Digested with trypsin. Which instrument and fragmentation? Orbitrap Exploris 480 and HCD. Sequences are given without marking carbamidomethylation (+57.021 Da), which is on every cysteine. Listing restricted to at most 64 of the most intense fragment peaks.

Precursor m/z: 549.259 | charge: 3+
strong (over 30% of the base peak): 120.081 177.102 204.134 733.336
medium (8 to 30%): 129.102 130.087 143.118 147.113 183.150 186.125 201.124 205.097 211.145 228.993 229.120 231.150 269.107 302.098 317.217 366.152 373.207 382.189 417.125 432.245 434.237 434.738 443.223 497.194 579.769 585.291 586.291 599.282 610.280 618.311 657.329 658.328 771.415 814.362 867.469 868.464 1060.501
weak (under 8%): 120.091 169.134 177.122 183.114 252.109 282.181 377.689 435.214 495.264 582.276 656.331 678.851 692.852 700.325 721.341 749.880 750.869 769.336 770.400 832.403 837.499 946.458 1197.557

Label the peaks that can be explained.
  177.102 a2+
  120.081 imm. F
  733.336 y7+
  204.134 y2+
  129.102 y1-H2O+
  618.311 y6+
  147.113 y1+
  417.125 internal DGED
  317.217 y3+
  814.362 b7+
  205.097 b2+
  599.282 y11++
  302.098 internal DGE
  432.245 y4+
  201.124 internal DI-CO
  130.087 y1-NH3+
  269.107 internal MH
  382.189 internal LMH
  186.125 y2-H2O+
  1060.501 y10+
  366.152 internal HNN
  229.120 internal DI
  497.194 internal MHNN
  721.341 y13++
  252.109 internal HN
  946.458 y9+
  700.325 b6+
  832.403 y8+
  1197.557 y11+

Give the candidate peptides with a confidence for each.
GFLMHNNVDGEDIGK
Estimated confidence: very strong

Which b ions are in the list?
b2, b6 and b7.